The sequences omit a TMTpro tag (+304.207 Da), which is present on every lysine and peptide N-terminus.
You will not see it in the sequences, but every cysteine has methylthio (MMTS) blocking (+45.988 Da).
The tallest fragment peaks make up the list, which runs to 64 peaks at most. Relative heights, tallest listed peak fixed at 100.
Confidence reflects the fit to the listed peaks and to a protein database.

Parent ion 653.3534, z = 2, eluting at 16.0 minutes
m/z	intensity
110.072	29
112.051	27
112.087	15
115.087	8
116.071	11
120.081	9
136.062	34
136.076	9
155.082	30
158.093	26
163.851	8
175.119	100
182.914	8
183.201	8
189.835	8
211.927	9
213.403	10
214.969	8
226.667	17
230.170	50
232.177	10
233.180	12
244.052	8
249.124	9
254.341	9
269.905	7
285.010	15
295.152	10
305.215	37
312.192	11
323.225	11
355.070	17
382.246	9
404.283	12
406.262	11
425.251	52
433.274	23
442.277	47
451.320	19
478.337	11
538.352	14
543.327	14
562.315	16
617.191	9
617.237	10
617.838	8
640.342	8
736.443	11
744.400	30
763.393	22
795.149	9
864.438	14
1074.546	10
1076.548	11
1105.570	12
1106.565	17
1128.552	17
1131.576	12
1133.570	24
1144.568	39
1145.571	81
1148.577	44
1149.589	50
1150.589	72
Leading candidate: QESNTPGLR [confident]
Modified residues: only the fixed ones
Chemical formula: C48[13C]7H93N15[15N]2O19
Error: -6.6 ppm
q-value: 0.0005
Termini: one end was not made by the enzyme
Peak identities:
Imm-R-17 112.087
y(1)-17 158.093
y(1) 175.119
whole tag 305.215
y(4)-17 425.251
b(1) 433.274
y(4) 442.277
y(5) 543.327
b(2) 562.315
y(6)-17 640.342
y(7) 744.400
b(4) 763.393
b(5) 864.438

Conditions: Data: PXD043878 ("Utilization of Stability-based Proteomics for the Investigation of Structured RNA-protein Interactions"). Taxon: Homo sapiens. Conditions of this sample: strain: LNCaP; material: nuclear lysate. Cleavage enzyme: trypsin. The instrument was Orbitrap Exploris 480, and the fragmentation method was HCD.